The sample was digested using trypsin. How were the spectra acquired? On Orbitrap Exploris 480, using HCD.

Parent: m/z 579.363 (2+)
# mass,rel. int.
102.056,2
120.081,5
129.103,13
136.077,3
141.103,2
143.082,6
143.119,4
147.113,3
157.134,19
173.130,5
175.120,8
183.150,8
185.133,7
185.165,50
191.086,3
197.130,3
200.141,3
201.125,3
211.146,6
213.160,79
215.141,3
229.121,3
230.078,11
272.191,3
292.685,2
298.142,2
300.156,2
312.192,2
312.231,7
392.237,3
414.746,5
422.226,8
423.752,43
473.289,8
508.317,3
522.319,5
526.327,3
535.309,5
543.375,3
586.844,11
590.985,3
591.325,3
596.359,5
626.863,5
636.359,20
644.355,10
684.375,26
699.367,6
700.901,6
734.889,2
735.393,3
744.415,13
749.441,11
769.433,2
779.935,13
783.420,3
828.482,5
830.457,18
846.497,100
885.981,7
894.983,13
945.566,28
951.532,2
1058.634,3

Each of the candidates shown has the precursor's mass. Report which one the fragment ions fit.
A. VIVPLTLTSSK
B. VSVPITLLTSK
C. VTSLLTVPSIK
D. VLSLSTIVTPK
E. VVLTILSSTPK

Option: A; peptide: VIVPLTLTSSK. The b and y ion matches total 11 for A, 2 for B, 3 for C, 5 for D and 5 for E.

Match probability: 99%
Ions assigned:
  846.497 y8
  213.160 b2
  185.165 a2
  423.752 y8^2
  945.566 y9
  636.359 y6
  129.103 y1-18
  749.441 y7
  422.226 y4
  473.289 y9^2
  183.150 int. PL-28
  312.231 b3
  211.146 int. PL
  535.309 y5
  828.482 y8-18
  414.746 y8-18^2
  197.130 int. VP
  147.113 y1
  215.141 int. LT
  526.327 int. PLTLT
  312.192 int. PLT